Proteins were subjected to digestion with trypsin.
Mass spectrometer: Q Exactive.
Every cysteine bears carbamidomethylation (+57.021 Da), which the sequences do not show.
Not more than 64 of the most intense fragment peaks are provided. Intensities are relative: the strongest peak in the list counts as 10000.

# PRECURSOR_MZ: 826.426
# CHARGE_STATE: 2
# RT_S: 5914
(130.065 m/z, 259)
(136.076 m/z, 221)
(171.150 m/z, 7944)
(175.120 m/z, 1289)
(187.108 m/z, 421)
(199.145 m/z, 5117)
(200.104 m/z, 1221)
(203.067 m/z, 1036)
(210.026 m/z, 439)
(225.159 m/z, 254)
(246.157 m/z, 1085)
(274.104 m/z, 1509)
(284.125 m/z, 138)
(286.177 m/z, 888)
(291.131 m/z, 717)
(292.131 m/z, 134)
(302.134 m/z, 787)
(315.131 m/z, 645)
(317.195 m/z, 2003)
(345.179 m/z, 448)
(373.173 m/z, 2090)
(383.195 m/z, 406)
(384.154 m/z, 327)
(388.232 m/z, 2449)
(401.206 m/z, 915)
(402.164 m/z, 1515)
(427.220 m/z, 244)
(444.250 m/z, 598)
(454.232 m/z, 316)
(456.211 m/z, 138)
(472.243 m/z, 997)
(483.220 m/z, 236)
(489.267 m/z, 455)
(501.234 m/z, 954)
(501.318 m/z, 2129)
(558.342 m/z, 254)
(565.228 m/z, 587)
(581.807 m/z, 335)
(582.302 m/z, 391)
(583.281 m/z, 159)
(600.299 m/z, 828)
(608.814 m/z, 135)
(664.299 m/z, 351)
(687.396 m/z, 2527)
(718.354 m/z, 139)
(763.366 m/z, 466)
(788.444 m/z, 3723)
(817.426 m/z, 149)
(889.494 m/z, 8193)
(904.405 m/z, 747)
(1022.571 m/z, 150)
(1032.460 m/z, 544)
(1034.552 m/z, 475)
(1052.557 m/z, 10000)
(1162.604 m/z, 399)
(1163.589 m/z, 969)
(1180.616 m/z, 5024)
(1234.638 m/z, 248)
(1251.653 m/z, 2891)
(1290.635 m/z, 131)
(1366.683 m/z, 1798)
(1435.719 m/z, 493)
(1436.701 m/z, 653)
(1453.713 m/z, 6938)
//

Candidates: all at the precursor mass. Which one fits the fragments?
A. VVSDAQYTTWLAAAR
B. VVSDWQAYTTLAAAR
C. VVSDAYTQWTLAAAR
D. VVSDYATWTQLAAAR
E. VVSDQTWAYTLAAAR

A, peptide VVSDAQYTTWLAAAR. Matched b and y ion counts: 19 for A, 11 for B, 14 for C, 11 for D and 11 for E.

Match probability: 99%
Identified fragments: 175.120 (y1+); 246.157 (y2+); 317.195 (y3+); 388.232 (y4+); 501.318 (y5+); 687.396 (y6+); 788.444 (y7+); 889.494 (y8+); 1052.557 (y9+); 1180.616 (y10+); 1251.653 (y11+); 1366.683 (y12+); 1453.713 (y13+); 199.145 (b2+); 286.177 (b3+); 401.206 (b4+); 472.243 (b5+); 600.299 (b6+); 763.366 (b7+); 1034.552 (y9-H2O+); 1162.604 (y10-H2O+); 1163.589 (y10-NH3+); 581.807 (y10-H2O++); 582.302 (y10-NH3++); 1234.638 (y11-NH3+); 718.354 (y13-H2O++); 383.195 (b4-H2O+); 454.232 (b5-H2O+); 583.281 (b6-NH3+); 171.150 (a2+); 444.250 (a5+); 817.426 (prec-H2O++); 187.108 (internal VS); 200.104 (internal AQ); 203.067 (internal SD); 274.104 (internal SDA); 284.125 (internal VSD-H2O); 292.131 (internal QY); 302.134 (internal VSD); 315.131 (internal DAQ); 373.173 (internal VSDA); 402.164 (internal SDAQ); 136.076 (Imm-Y)